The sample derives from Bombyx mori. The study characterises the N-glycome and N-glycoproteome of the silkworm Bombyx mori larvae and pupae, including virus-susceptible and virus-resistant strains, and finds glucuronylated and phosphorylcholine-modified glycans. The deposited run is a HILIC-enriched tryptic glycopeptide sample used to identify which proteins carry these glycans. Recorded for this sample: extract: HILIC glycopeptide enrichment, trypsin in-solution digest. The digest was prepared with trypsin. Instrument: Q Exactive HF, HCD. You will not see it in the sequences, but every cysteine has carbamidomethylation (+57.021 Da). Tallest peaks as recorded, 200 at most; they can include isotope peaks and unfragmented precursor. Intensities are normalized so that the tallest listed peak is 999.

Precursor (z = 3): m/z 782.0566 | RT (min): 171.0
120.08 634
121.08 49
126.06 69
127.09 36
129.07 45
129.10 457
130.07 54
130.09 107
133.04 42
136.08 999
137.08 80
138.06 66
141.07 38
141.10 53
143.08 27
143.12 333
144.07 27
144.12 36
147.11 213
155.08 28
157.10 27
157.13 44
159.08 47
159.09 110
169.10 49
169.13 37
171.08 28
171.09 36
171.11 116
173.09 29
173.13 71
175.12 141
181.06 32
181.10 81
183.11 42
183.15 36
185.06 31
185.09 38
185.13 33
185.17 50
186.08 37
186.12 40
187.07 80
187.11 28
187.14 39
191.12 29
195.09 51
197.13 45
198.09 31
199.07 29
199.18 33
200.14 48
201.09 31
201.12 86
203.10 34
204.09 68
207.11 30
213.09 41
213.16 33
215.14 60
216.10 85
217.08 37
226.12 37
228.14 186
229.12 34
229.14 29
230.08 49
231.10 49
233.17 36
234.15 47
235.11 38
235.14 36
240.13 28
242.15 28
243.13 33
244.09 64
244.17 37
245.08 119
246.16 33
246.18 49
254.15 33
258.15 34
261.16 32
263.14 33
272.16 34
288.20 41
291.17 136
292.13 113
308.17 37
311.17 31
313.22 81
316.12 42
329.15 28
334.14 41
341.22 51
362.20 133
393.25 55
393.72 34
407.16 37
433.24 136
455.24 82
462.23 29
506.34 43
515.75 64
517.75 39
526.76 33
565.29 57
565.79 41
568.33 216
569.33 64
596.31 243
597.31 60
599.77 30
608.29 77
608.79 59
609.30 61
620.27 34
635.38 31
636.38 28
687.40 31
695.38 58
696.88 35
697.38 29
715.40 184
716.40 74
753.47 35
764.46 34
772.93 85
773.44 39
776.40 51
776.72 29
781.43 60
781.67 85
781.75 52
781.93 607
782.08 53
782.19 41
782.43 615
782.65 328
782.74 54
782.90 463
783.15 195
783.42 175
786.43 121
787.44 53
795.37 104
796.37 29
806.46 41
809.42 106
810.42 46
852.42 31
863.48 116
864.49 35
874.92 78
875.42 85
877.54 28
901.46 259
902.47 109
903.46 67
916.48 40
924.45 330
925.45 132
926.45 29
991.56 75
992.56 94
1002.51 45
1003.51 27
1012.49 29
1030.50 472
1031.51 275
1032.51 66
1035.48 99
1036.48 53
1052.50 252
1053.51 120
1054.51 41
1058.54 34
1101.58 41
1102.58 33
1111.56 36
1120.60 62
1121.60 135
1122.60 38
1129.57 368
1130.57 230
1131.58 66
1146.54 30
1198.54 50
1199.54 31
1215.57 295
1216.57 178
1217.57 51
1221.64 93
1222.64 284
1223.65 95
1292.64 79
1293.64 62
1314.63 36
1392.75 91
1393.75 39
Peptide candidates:
1. HGLFLFADEVYQDNVYAAGSK, 99%
Mods: none; Molecular formula: C108H154N26O33; Explained intensity: 58%; Bonds covered: 19 of 20; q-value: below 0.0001; Protein: alanine transaminase (A0A8R2LY49); Protein positions: 285-305; Organism: Bombyx mori
Annotated peaks:
- 136.08: immonium Y
- 120.08: immonium F
- 1030.50: b9+
- 129.10: y1-H2O+
- 1129.57: b10+
- 143.12: internal-GL-CO
- 924.45: y9+
- 1215.57: y11+
- 1031.51: b9+ 13C
- 901.46: b8+
- 1052.50: y10+
- 596.31: y6+
- 1130.57: b10+ 13C
- 568.33: b5+
- 147.11: y1+
- 715.40: b6+
- 1216.57: y11+ 13C
- 291.17: y3+
- 433.24: y5+
- 362.20: y4+
- 925.45: y9+ 13C
- 786.43: b7+
- 1053.51: y10+ 13C
- 245.08: internal-DE
- 171.11: internal-GL
- 292.13: internal-YQ
- 902.47: b8+ 13C
- 130.09: y1-NH3+
- 809.42: y8+
- 1035.48: y10-NH3+
- 201.12: internal-EV-CO
- 875.42: b15++ 13C
- 216.10: internal-AGS
- 455.24: b4+
- 137.08: immonium Y 13C
- 187.07: internal-AD
- 1292.64: b11+
- 874.92: b15++
- 608.29: y11++
- 716.40: b6+ 13C
- 1131.58: b10+ 13C2
- 1032.51: b9+ 13C2
- 515.75: b9++
- 244.09: internal-QD
- 569.33: b5+ 13C
- 1293.64: b11+ 13C
- 597.31: y6+ 13C
- 608.79: y11++ 13C
- 695.38: y7+
- 565.29: b10++
- 787.44: b7+ 13C
- 1036.48: y10-NH3+ 13C
- 195.09: b2+
- 1217.57: y11+ 13C2
- 1198.54: y11-NH3+
- 121.08: immonium F 13C
- 230.08: internal-DN
- 159.08: internal-AD-CO
- 234.15: y2+
- 810.42: y8+ 13C
- 1002.51: a9+
- 129.07: internal-AG
- 316.12: internal-ADE
- 1054.51: y10+ 13C2
- 334.14: internal-FAD
- 1101.58: a10+
- 565.79: b10++ 13C
- 517.75: y10-H2O++
- 235.11: internal-YA
- 217.08: internal-DE-CO
- 407.16: internal-YQD
- 308.17: b3+
- 235.14: internal-VY-CO
- 1314.63: y12+
- 233.17: internal-LF-CO
- 1111.56: b10-H2O+
- 144.12: internal-GL-CO 13C
- 229.12: internal-EV
- 393.72: b7++
- 263.14: internal-VY
- 526.76: y10++
- 1102.58: a10+ 13C
- 261.16: internal-LF
- 1199.54: y11-NH3+ 13C
- 687.40: a6+
- 198.09: internal-AGS-H2O
- 207.11: internal-YA-CO
- 599.77: y11-NH3++
- 173.09: y4-NH3++
- 926.45: y9+ 13C2
- 1012.49: b9-H2O+
- 329.15: internal-DNV
- 1003.51: a9+ 13C
- 143.08: internal-AA